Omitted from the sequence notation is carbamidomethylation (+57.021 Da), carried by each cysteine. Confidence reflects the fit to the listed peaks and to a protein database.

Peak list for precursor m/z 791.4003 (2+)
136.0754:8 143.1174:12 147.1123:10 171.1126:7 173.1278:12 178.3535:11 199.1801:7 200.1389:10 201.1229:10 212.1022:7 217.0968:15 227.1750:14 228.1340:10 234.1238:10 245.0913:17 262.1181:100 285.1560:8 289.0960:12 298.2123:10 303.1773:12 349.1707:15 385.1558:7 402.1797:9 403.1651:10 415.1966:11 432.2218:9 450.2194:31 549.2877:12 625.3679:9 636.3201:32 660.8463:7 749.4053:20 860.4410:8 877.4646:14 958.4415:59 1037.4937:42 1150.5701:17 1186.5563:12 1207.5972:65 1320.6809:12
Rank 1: FNIGLCQLSVTSDK
Conf.: 0.99
Modifications: only the fixed ones
Elemental formula: C68H112N18O23S
Calculated mass: 1580.7868 Da
Backbone bonds with an ion: 11 of 13
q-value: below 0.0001
Order taken from the database: F1-N2, S12-D13
Identified fragments:
143.12	internal IG-CO
147.11	y1
171.11	internal IG
173.13	internal LS-CO
200.14	internal NI-CO
201.12	internal LS
228.13	internal NI
234.12	a2
245.09	b2-NH3
262.12	b2
285.16	internal NIG
289.10	internal CQ
349.17	y3
402.18	internal LCQ
415.20	b4-NH3
432.22	b4
450.22	y4
549.29	y5
636.32	y6
660.85	y12 2+
749.41	y7
860.44	y8-NH3
877.46	y8
1037.49	y9
1150.57	y10
1207.60	y11

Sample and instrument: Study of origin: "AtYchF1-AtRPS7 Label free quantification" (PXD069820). The sample was taken from Arabidopsis thaliana. Recorded for this sample: material: whole seedlings; time: 11 days old. The protein sample was treated with trypsin for digestion. Spectra were recorded on Orbitrap Fusion Lumos using HCD fragmentation.